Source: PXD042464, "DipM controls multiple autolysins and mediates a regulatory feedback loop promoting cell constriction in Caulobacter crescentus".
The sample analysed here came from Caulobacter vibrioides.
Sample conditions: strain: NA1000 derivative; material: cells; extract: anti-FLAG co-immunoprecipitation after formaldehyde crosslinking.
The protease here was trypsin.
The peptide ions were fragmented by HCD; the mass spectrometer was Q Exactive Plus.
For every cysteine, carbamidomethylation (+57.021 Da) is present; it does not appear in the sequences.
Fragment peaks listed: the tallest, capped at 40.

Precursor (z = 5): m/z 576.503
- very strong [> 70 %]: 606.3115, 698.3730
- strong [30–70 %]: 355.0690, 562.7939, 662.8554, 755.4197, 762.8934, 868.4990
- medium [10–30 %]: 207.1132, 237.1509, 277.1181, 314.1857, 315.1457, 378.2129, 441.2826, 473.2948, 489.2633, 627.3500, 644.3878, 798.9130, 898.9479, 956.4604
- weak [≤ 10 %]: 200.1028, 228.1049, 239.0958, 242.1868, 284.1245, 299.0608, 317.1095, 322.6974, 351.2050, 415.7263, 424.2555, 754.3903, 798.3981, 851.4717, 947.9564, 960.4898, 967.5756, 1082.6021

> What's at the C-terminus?
R, that is, arginine.

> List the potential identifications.
1. KIAQWQLVDSNAEALSFFELDAARR (prob. 99%)

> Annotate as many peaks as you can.
y4 = 473.2948 | y4++ = 237.1509 | y6++ = 351.2050 | y7++ = 415.7263 | y8++ = 489.2633 | y9++ = 562.7939 | y10++ = 606.3115 | y11++ = 662.8554 | y12++ = 698.3730 | y13++ = 762.8934 | y14++ = 798.3981 | y16++ = 898.9479 | y17++ = 956.4604 | b2 = 242.1868 | b4 = 441.2826 | b5 = 627.3500 | b5++ = 314.1857 | b6 = 755.4197 | b6++ = 378.2129 | b7 = 868.4990 | b8 = 967.5756 | b9 = 1082.6021 | y8-NH3 = 960.4898 | y13-NH3++ = 754.3903 | y17-NH3++ = 947.9564 | b4-NH3 = 424.2555 | b7-NH3 = 851.4717 | AQ internal = 200.1028 | FE internal = 277.1181 | QW internal = 315.1457 | DSN internal = 317.1095

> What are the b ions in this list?
b2, b4, b5, b6, b7, b8 and b9.

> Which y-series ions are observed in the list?
y4, y6, y7, y8, y9, y10, y11, y12, y13, y14, y16 and y17.

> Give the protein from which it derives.
Soluble lytic murein transglycosylase SdpA (sdpA, A0A0H3C7P1), residues 88 to 112.